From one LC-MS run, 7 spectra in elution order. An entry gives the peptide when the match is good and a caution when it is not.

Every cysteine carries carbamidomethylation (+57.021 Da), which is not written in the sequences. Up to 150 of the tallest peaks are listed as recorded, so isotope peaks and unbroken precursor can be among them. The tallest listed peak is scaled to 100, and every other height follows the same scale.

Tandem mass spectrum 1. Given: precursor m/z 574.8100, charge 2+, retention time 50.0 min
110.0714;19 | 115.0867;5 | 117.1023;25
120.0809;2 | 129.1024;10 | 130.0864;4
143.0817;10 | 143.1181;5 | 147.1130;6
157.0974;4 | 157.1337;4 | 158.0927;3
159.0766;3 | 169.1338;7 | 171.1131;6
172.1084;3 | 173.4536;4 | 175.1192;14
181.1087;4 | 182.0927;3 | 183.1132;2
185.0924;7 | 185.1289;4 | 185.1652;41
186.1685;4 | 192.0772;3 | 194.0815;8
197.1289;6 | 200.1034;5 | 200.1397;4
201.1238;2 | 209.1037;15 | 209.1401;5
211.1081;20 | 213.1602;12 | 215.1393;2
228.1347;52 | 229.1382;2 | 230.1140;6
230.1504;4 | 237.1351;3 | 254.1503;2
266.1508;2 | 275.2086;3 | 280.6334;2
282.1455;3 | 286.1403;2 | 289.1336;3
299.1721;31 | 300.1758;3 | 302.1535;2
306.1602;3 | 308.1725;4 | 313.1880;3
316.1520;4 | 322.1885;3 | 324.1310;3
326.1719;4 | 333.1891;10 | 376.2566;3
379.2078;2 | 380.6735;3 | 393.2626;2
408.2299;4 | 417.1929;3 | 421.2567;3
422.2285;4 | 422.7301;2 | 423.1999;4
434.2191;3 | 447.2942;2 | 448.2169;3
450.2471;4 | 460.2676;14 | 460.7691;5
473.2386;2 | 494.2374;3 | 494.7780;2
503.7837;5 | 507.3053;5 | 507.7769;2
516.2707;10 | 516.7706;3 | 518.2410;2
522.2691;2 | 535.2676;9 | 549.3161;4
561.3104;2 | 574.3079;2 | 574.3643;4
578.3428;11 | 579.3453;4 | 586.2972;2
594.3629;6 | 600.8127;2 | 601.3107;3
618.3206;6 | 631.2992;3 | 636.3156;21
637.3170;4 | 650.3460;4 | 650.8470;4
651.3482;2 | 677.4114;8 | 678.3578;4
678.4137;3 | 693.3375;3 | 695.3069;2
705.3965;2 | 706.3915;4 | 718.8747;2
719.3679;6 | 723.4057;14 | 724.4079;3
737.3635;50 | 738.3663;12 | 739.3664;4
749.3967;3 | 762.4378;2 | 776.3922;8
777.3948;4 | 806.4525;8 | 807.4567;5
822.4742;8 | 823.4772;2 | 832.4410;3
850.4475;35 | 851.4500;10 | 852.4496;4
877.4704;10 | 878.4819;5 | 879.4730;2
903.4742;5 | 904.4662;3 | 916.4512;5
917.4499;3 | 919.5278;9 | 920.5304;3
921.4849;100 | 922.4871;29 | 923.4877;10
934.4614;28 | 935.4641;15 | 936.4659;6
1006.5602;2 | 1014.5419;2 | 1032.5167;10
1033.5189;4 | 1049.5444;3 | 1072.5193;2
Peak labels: y_1 (175.1192) | y_2 (306.1602) | y_3 (434.2191) | y_4 (535.2676) | y_5 (636.3156) | y_6 (737.3635) | y_7 (850.4475) | y_8 (921.4849) | y_9 (1049.5444) | b_2 (228.1347) | b_3 (299.1721) | y_1-NH3 (158.0927) | y_2-NH3 (289.1336) | y_3-NH3 (417.1929) | y_4-NH3 (518.2410) | y_7-H2O (832.4410) | y_8-H2O (903.4742) | y_8-NH3 (904.4662) | y_9-NH3 (1032.5167) | y_9-H2O(2+) (516.2707) | b_2-NH3 (211.1081) | b_3-NH3 (282.1455) | a_2 (200.1397) | internal AL-CO (157.1337) | internal QA-CO (172.1084) | internal AL (185.1289) | internal LT-H2O (197.1289) | internal QA (200.1034) | internal LT (215.1393) | internal TQ (230.1140) | internal QAL (313.1880) | b_2 M+1 (229.1382) | b_3 M+1 (300.1758) | y_9-H2O(2+) M+1 (516.7706) | y_5 M+1 (637.3170) | y_6 M+1 (738.3663) | y_6 M+2 (739.3664) | y_7 M+1 (851.4500) | y_7 M+2 (852.4496) | y_8 M+1 (922.4871) | y_8 M+2 (923.4877) | y_9-NH3 M+1 (1033.5189)
Peptide matches:
* VQALTTTQMR (99%)
Chemical formula: C47H85N15O16S | Calculated mass: 1147.6019 Da | Mass error: +3.0 ppm | Protein's organism: Fusobacterium nucleatum | Cleavage: one end was not made by the enzyme | Order taken from the database: none

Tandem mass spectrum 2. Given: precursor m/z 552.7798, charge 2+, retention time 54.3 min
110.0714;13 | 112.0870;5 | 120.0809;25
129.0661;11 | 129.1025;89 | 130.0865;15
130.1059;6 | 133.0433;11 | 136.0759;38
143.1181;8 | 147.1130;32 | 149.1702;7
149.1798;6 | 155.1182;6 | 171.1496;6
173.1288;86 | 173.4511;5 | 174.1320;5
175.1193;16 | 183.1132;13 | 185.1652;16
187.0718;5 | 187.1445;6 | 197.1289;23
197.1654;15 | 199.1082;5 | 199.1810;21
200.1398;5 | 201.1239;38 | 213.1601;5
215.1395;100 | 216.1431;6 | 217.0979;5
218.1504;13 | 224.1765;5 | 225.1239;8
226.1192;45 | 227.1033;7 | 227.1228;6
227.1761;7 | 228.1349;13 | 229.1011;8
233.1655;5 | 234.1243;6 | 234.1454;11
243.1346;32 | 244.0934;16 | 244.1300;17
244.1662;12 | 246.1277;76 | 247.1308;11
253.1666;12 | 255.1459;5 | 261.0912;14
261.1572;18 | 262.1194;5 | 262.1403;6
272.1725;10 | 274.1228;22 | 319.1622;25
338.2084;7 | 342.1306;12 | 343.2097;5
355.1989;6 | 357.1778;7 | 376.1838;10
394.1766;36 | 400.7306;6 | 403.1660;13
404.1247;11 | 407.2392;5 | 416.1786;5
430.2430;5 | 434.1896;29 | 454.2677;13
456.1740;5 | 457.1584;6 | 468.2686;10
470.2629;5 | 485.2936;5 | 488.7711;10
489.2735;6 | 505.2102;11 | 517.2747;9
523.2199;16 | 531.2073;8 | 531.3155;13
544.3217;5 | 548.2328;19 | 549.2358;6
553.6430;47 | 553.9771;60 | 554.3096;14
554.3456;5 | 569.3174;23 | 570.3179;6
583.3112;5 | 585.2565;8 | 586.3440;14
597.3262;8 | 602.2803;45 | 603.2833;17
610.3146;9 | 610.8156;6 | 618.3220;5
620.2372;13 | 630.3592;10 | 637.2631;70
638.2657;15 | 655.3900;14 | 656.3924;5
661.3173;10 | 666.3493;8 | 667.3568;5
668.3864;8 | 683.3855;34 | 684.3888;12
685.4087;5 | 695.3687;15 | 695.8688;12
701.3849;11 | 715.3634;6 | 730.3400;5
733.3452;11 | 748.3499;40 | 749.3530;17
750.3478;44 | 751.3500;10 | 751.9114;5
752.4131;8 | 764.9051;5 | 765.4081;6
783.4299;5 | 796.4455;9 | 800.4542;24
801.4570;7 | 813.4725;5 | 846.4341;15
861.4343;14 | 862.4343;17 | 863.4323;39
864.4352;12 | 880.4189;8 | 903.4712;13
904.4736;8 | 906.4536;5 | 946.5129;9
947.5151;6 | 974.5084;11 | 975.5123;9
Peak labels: y_1 (147.1130) | y_2 (262.1403) | y_3 (319.1622) | y_4 (434.1896) | y_5 (548.2328) | y_6 (661.3173) | y_7 (748.3499) | y_8 (861.4343) | b_3 (244.1300) | y_1-H2O (129.1025) | y_1-NH3 (130.0865) | y_4-H2O (416.1786) | y_5-NH3 (531.2073) | y_7-H2O (730.3400) | b_3-H2O (226.1192) | y_1-H2O M+1 (130.1059) | b_3-H2O M+1 (227.1228) | y_5 M+1 (549.2358) | y_7 M+1 (749.3530)
Peptide matches:
* GSVISLNN(deam)GDK (90%)
Chemical formula: C45H77N13O19 | Calculated mass: 1103.5459 Da | Mass error: -0.7 ppm | Protein's organism: Fusobacterium nucleatum | Order taken from the database: G1-V3

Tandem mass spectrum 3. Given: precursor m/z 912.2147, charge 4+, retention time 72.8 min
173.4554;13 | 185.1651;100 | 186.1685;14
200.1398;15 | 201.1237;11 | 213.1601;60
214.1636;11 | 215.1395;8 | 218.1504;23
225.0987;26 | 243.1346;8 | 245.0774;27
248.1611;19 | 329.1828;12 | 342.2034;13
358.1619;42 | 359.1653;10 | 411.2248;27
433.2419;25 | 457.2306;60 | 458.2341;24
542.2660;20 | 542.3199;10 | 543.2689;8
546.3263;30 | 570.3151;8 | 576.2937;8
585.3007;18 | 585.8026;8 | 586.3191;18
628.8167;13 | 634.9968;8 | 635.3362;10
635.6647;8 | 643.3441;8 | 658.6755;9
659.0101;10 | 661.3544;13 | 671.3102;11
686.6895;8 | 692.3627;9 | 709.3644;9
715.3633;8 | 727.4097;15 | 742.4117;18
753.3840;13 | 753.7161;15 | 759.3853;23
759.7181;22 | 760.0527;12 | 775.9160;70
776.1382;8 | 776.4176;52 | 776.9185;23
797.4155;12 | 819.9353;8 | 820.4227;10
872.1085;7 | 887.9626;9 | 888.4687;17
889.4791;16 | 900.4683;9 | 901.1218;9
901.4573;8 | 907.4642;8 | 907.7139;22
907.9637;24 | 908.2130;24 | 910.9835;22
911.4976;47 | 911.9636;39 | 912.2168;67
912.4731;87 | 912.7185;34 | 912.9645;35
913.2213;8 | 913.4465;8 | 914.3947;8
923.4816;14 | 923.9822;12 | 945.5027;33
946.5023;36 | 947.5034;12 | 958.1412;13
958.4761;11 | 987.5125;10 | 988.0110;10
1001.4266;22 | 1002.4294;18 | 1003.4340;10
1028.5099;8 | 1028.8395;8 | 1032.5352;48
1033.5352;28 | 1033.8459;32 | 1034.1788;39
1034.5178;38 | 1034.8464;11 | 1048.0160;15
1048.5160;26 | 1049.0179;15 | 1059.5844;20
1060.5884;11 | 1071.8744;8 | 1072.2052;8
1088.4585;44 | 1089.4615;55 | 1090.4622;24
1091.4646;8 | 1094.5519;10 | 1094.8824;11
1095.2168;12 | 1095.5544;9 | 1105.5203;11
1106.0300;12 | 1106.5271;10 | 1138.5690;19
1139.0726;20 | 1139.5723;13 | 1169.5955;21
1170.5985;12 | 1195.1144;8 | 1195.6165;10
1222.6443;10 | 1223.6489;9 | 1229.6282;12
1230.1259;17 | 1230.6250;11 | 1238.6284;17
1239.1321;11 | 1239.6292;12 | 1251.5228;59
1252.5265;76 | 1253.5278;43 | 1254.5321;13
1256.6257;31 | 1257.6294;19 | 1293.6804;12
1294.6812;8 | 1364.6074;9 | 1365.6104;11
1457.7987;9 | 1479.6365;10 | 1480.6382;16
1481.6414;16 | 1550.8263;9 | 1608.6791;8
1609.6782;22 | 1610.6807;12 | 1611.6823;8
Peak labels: none made
Peptide matches: unidentified

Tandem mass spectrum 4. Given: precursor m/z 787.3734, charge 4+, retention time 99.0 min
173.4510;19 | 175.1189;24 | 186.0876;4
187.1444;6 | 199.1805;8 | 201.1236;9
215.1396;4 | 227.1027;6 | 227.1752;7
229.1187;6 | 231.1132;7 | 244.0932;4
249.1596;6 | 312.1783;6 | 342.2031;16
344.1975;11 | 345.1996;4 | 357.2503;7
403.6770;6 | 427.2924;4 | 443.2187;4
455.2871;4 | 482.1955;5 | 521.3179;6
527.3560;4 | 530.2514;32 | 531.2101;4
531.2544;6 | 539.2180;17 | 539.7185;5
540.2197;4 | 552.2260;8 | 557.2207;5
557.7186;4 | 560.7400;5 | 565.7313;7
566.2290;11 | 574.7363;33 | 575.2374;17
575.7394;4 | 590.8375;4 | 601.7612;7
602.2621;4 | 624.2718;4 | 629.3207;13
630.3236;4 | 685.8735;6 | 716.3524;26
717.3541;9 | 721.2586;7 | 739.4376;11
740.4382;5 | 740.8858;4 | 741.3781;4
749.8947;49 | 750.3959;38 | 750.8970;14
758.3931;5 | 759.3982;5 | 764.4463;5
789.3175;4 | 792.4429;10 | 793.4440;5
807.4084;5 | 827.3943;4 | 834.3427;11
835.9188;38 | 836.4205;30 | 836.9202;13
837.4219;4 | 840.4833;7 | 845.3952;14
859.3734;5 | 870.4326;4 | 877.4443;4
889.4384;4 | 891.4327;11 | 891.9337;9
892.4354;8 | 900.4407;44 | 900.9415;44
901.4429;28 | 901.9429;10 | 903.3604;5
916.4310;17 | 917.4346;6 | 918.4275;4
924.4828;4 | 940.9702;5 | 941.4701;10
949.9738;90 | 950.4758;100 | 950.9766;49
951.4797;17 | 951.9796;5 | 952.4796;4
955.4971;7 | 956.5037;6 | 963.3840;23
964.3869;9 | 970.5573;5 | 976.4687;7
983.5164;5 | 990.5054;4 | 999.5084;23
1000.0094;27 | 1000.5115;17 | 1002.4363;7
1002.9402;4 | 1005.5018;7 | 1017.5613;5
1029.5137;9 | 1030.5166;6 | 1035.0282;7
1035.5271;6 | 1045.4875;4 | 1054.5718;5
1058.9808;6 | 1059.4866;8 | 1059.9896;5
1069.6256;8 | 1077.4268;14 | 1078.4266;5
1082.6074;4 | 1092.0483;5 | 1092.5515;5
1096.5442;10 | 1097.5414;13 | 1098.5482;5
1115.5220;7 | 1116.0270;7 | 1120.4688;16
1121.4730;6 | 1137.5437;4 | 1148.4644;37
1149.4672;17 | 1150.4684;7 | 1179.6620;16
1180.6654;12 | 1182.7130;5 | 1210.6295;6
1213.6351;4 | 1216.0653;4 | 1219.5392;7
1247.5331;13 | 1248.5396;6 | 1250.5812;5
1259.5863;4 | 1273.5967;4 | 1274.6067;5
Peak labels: y_1 (175.1189) | y_2 (312.1783) | y_3 (443.2187) | y_4 (530.2514) | y_5 (629.3207) | y_6 (716.3524) | y_7 (845.3952) | y_8 (916.4310) | y_9 (1029.5137) | y_11 (1213.6351) | y_13(2+) (749.8947) | y_14(2+) (807.4084) | y_15(2+) (835.9188) | y_16(2+) (900.4407) | y_17(2+) (949.9738) | y_18(2+) (999.5084) | y_19(2+) (1035.0282) | y_20(2+) (1092.0483) | b_6 (721.2586) | b_7 (834.3427) | b_8 (963.3840) | b_8(2+) (482.1955) | b_9 (1077.4268) | b_9(2+) (539.2180) | b_10 (1148.4644) | b_10(2+) (574.7363) | b_11 (1247.5331) | b_11(2+) (624.2718) | b_18(2+) (1002.4363) | b_19(2+) (1058.9808) | b_20(2+) (1115.5220) | y_13-H2O(2+) (740.8858) | y_13-NH3(2+) (741.3781) | y_16-H2O(2+) (891.4327) | y_17-H2O(2+) (940.9702) | y_18-H2O(2+) (990.5054) | b_10-H2O(2+) (565.7313) | a_10 (1120.4688) | a_11 (1219.5392) | internal NA (186.0876) | internal IL-CO (199.1805) | internal DL-CO (201.1236) | internal IL (227.1752) | internal DL (229.1187) | internal EN (244.0932) | y_4 M+1 (531.2544) | b_9(2+) M+1 (539.7185) | b_9(2+) M+2 (540.2197) | b_10-H2O(2+) M+1 (566.2290) | b_10(2+) M+1 (575.2374) | b_10(2+) M+2 (575.7394) | y_5 M+1 (630.3236) | y_6 M+1 (717.3541) | y_13(2+) M+1 (750.3959) | y_13(2+) M+2 (750.8970) | y_15(2+) M+1 (836.4205) | y_15(2+) M+2 (836.9202) | y_15(2+) M+3 (837.4219) | y_16-H2O(2+) M+1 (891.9337) | y_16-H2O(2+) M+2 (892.4354) | y_16(2+) M+1 (900.9415) | y_16(2+) M+2 (901.4429) | y_16(2+) M+3 (901.9429) | y_8 M+1 (917.4346) | y_17-H2O(2+) M+1 (941.4701) | y_17(2+) M+1 (950.4758) | y_17(2+) M+2 (950.9766) | y_17(2+) M+3 (951.4797) | b_8 M+1 (964.3869) | y_18(2+) M+1 (1000.0094) | y_18(2+) M+2 (1000.5115) | b_18(2+) M+1 (1002.9402) | y_9 M+1 (1030.5166) | y_19(2+) M+1 (1035.5271) | b_19(2+) M+1 (1059.4866) | b_19(2+) M+2 (1059.9896) | b_9 M+1 (1078.4266) | y_20(2+) M+1 (1092.5515) | b_20(2+) M+1 (1116.0270) | a_10 M+1 (1121.4730) | b_10 M+1 (1149.4672) | b_10 M+2 (1150.4684) | b_11 M+1 (1248.5396)
Peptide matches:
* SSDCRDLENAVVEGDERAILAESVSMHR via the M+1 peak (99%)
Chemical formula: C126H209N41O49S2 | Calculated mass: 3144.4564 Da | Protein's organism: Fusobacterium nucleatum | Order taken from the database: S1-D6, E16-R17

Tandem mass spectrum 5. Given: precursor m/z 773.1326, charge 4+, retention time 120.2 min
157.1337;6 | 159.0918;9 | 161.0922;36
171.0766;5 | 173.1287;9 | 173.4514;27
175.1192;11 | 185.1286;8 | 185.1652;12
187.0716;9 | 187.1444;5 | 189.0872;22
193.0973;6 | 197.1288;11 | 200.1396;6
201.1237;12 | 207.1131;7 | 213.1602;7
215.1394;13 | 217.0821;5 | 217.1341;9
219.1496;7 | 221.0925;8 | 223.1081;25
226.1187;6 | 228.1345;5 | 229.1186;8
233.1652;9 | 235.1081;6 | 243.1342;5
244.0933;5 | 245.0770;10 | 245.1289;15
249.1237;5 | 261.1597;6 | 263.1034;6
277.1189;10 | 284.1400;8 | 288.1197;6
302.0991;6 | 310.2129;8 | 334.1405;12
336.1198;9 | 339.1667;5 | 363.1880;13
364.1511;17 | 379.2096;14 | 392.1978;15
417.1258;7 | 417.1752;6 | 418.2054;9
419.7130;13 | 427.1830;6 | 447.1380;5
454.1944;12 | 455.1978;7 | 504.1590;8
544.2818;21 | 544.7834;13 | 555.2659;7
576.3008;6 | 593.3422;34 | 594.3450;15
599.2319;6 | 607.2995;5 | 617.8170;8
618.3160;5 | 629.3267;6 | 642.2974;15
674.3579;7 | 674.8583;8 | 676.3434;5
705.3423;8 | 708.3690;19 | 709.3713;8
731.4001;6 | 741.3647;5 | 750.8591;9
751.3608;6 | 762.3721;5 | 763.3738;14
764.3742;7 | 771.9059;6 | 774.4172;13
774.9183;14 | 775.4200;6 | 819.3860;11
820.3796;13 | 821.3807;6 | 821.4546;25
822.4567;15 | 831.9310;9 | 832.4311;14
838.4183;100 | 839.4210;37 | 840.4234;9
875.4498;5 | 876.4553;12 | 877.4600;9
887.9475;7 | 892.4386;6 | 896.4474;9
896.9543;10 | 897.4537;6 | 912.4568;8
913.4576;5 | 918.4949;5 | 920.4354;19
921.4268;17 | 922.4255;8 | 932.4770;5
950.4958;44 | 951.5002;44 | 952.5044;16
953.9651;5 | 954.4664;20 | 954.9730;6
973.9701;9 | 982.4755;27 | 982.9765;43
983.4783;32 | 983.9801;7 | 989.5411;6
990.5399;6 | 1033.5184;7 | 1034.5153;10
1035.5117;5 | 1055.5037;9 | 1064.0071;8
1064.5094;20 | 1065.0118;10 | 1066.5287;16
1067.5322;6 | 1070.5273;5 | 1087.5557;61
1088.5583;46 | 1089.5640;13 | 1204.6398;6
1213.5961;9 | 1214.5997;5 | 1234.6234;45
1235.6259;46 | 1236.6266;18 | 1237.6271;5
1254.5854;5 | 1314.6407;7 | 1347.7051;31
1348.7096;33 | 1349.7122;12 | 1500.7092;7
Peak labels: y_1 (175.1192) | y_4 (418.2054) | y_5 (555.2659) | y_6 (642.2974) | y_7 (741.3647) | y_8 (838.4183) | y_8(2+) (419.7130) | y_9 (951.5002) | y_10 (1066.5287) | y_11 (1213.5961) | y_11(2+) (607.2995) | y_12 (1314.6407) | y_14 (1500.7092) | y_14(2+) (750.8591) | b_2 (213.1602) | b_6 (629.3267) | b_8 (912.4568) | b_7-H2O (708.3690) | a_2 (185.1652) | internal GEG (244.0933) | internal GET (288.1197) | internal IPV (310.2129) | internal SFE (364.1511) | internal TNNS (417.1752) | imm(W) (159.0918) | b_7-H2O M+1 (709.3713) | y_14(2+) M+1 (751.3608) | y_8 M+1 (839.4210) | y_8 M+2 (840.4234) | b_8 M+1 (913.4576) | y_9 M+1 (952.5044) | y_10 M+1 (1067.5322) | y_11 M+1 (1214.5997)
Peptide matches:
* IVTNNSPWLSSFEIGETFDIPVSHGEGR via the M+1 peak (90%)
Chemical formula: C138H206N36O45 | Calculated mass: 3087.4938 Da | Protein's organism: Fusobacterium nucleatum | Order taken from the database: I1-V2, T3-S6, P7-W8, L9-I14, G15-E16, G25-G27

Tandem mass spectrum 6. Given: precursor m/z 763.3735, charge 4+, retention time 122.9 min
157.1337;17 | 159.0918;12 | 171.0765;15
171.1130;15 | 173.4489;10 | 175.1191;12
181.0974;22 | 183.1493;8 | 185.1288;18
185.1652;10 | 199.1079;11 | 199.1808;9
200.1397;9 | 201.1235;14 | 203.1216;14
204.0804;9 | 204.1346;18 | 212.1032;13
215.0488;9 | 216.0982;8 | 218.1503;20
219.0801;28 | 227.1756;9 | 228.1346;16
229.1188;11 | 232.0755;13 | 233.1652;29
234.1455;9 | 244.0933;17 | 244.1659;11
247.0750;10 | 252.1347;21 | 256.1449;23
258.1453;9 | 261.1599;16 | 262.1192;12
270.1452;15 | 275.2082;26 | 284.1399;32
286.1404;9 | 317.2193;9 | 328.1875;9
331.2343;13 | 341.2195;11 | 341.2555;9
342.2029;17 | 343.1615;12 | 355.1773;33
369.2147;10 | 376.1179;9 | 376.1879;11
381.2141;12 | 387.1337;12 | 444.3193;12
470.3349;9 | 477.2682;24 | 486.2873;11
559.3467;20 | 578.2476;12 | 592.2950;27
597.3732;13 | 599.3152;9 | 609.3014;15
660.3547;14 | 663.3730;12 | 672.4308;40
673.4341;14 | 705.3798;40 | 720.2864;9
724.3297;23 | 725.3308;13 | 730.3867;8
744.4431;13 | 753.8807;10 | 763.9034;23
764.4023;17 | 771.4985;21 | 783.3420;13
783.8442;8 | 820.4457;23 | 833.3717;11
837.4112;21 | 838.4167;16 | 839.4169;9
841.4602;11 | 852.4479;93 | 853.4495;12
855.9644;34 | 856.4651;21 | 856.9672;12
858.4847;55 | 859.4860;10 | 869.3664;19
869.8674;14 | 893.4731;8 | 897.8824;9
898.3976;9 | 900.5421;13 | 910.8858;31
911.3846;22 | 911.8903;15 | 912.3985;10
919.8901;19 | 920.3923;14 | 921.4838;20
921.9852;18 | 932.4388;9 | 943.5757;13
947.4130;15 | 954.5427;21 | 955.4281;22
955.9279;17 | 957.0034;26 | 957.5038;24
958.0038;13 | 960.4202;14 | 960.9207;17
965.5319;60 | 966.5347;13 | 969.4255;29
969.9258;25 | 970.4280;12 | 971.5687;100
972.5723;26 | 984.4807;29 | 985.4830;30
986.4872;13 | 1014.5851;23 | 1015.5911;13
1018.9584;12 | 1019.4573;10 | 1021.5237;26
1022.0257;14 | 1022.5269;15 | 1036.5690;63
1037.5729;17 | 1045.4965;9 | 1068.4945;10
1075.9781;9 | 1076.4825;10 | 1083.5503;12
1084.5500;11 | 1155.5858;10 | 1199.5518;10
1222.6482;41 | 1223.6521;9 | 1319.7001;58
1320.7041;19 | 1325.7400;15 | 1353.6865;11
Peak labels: y_2 (218.1503) | y_3 (331.2343) | y_4 (444.3193) | y_5 (559.3467) | y_6 (672.4308) | y_7 (771.4985) | y_8 (900.5421) | y_9 (1014.5851) | b_13(2+) (783.3420) | b_15(2+) (869.3664) | b_16(2+) (919.8901) | b_17(2+) (969.4255) | b_18(2+) (1018.9584) | b_19(2+) (1075.9781) | y_2-H2O (200.1397) | y_2-NH3 (201.1235) | b_4-H2O (387.1337) | b_16-H2O(2+) (910.8858) | b_17-H2O(2+) (960.4202) | y_6 M+1 (673.4341) | b_13(2+) M+1 (783.8442) | b_15(2+) M+1 (869.8674) | b_16-H2O(2+) M+1 (911.3846) | b_16-H2O(2+) M+2 (911.8903) | b_16-H2O(2+) M+3 (912.3985) | b_16(2+) M+1 (920.3923) | b_17-H2O(2+) M+1 (960.9207) | b_17(2+) M+1 (969.9258) | b_17(2+) M+2 (970.4280) | y_9 M+1 (1015.5911) | b_18(2+) M+1 (1019.4573) | b_19(2+) M+1 (1076.4825)
Peptide matches:
* DGMTISFHHHMRN(deam)GDTVVNEVLDIIAK (80%)

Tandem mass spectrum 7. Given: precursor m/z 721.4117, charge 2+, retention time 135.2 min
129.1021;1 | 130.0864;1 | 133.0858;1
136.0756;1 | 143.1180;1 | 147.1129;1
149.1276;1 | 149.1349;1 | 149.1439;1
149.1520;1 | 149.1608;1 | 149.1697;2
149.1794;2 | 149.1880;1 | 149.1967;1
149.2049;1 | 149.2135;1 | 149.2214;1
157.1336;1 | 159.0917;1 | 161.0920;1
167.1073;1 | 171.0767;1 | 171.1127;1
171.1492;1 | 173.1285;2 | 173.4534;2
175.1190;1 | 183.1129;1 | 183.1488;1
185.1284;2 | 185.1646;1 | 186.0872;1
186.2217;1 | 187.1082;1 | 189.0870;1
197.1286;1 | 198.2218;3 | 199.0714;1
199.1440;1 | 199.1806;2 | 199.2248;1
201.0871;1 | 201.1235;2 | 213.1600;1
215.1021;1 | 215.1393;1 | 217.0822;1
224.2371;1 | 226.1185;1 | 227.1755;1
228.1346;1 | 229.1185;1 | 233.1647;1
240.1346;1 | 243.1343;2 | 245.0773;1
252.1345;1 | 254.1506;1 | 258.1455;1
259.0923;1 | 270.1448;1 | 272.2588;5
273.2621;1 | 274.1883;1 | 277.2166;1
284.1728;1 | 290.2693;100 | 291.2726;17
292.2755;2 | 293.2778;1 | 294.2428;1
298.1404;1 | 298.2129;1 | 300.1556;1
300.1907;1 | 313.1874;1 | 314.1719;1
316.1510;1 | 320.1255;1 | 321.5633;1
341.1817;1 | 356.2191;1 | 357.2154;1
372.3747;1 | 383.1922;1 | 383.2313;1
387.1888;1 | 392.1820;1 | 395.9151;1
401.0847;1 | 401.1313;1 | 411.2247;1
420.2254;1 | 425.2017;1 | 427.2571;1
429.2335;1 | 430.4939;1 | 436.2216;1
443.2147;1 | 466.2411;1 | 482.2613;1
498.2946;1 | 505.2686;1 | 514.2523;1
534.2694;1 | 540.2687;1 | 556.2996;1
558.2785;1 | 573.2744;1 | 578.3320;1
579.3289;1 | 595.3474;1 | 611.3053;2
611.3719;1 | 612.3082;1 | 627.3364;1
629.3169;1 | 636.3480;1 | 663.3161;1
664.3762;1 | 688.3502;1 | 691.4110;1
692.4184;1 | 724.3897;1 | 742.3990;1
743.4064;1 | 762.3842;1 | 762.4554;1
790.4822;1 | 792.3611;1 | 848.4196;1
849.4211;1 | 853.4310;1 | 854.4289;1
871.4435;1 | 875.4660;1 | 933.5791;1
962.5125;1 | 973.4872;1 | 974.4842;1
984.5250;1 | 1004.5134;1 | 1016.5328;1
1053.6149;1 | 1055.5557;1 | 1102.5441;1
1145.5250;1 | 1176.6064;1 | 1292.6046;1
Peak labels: y_2 (161.0920) | b_2 (217.0822) | b_3 (316.1510) | b_4 (429.2335) | b_5 (558.2785) | b_6 (629.3169) | b_7 (742.3990) | b_8 (871.4435) | b_9 (984.5250) | b_10 (1055.5557) | b_2-H2O (199.0714) | b_3-H2O (298.1404) | b_4-H2O (411.2247) | b_5-H2O (540.2687) | b_6-H2O (611.3053) | b_7-H2O (724.3897) | b_8-H2O (853.4310) | a_2 (189.0870) | b_6-H2O M+1 (612.3082) | b_7 M+1 (743.4064) | b_8-H2O M+1 (854.4289)
Peptide matches:
* ESVLEAIELALLAA (60%)

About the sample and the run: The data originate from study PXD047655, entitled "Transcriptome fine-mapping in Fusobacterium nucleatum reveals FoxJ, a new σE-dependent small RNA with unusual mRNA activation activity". Taxonomy: Fusobacterium nucleatum subsp. nucleatum ATCC 23726. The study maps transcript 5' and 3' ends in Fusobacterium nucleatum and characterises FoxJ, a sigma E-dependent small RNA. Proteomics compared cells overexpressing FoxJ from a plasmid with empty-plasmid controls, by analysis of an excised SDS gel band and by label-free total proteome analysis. The enzyme used for digestion was trypsin. The instrument in this experiment was Orbitrap Fusion; ions were fragmented by HCD.